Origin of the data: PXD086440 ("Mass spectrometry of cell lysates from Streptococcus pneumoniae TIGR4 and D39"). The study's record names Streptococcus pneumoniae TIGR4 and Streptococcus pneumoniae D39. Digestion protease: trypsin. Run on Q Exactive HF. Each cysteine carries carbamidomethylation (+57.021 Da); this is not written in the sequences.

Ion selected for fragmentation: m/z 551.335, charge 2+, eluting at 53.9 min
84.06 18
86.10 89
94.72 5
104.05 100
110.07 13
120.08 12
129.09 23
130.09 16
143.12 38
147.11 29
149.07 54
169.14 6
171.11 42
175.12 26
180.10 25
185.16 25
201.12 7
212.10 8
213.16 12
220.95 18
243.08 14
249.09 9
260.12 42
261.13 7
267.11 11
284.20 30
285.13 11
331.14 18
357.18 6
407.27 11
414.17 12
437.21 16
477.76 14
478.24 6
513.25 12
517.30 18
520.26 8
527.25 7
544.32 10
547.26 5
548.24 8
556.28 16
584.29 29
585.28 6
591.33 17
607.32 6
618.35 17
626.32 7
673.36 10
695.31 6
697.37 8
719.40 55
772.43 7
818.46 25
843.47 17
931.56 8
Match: AVIVTTGTALR 0.99
Modifications: none; Monoisotopic mass: 1100.6554 Da; Share of listed intensity explained: 32%; Bonds covered: 6 of 10; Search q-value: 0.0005; Neutral mass: 1100.655 Da; Order not fixed by the main ion series: A1-V2, G7-L10
Assigned peaks: 86.10 [imm L/I], 143.12 [a2], 171.11 [b2], 175.12 [y1], 284.20 [b3], 517.30 [y5], 618.35 [y6], 719.40 [y7], 818.46 [y8], 931.56 [y9]
Probably co-isolated: MQAVEHFIK (2+, m/z 551.79): 147.11 [y1], 331.14 [b3], 407.27 [y3], 544.32 [y4], 772.43 [y6]